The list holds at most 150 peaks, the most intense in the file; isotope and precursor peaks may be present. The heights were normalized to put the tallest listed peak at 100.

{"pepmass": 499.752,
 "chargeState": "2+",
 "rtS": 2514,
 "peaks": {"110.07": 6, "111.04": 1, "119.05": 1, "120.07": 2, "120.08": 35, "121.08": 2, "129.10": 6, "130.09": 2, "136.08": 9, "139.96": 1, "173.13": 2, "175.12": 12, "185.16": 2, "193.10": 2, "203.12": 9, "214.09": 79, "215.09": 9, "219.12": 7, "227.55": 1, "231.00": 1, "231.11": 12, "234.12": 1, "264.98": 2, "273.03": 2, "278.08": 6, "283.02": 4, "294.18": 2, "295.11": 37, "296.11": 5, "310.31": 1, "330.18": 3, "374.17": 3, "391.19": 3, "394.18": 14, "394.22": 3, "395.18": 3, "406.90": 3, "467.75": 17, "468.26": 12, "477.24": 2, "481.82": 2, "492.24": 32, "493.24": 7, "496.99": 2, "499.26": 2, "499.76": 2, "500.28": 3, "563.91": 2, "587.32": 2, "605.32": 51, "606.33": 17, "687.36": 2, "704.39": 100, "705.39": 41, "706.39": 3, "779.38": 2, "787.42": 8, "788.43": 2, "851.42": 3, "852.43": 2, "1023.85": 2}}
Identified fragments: 704.39 (y6+), 605.32 (y5+), 705.39 (y6+ M+1), 295.11 (b2+), 120.08 (imm. F), 492.24 (y4+), 606.33 (y5+ M+1), 467.75 (prec-CH4SO++), 394.18 (b3+), 468.26 (prec-CH4SO++ M+1), 231.11 (b2-CH4SO+), 175.12 (y1+), 493.24 (y4+ M+1), 296.11 (b2+ M+1), 851.42 (y7+), 395.18 (b3+ M+1), 391.19 (y3+), 706.39 (y6+ M+2), 330.18 (b3-CH4SO+), 374.17 (y3-NH3+), 687.36 (y6-NH3+), 852.43 (y7+ M+1), 121.08 (imm. F M+1), 587.32 (y5-H2O+)
Possible sequences:
- FM[+15.9949]VLTSER (firm, 99%)
Formula: C43H71N11O14S
Share of listed intensity explained: 68%
Cleavages seen: 6 of 7
Source protein: Zinc finger protein 544 (ZNF544, Q6NX49)
Species: Homo sapiens
Stretches of unproven order: S6-E7

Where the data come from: Sample origin: Homo sapiens. The digestion used trypsin. Peptides were fragmented with HCD.